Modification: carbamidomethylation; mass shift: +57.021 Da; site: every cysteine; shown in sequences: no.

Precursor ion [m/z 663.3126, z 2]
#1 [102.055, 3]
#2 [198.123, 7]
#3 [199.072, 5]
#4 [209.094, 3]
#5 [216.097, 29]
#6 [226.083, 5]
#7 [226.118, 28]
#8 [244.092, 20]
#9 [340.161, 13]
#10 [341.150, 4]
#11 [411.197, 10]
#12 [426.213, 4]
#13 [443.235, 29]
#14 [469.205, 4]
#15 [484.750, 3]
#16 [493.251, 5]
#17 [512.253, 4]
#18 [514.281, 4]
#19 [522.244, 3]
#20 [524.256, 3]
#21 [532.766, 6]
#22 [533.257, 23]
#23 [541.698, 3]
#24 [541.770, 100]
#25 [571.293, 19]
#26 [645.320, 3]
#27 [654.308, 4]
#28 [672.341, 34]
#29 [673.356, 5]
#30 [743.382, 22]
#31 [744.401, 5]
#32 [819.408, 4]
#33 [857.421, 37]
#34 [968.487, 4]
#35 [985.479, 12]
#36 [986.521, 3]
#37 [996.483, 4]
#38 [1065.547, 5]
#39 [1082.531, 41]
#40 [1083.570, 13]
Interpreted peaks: Imm-E at 102.055, PQ-CO internal at 198.123, a2 at 216.097, b2-H2O at 226.083, PQ internal at 226.118, b2 at 244.092, PQN internal at 340.161, PQNA internal at 411.197, y4-NH3 at 426.213, y4 at 443.235, b4 at 469.205, y11-H2O 2+ at 532.766, y11-NH3 2+ at 533.257, y11 2+ at 541.770, y6 at 571.293, precursor-H2O 2+ at 654.308, y7 at 672.341, y8 at 743.382, y9 at 857.421, y10 at 985.479, y11 at 1082.531
Leading candidate: NEPQNATGAPGRN
Posterior probability: 99%
Molecular formula: C52H84N20O21
Error: -1.0 ppm
Explained intensity: 84%
Bonds covered: 7 of 12
From protein: Ras-related protein Rab-5C (RAB5C, P51148)
Position in protein: 185-197
Measured neutral mass: 1324.611 Da

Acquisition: Species sampled: Homo sapiens. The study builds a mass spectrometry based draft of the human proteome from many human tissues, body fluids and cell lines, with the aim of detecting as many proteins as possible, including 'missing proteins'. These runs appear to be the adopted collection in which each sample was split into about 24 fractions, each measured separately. Precursors were fragmented using HCD.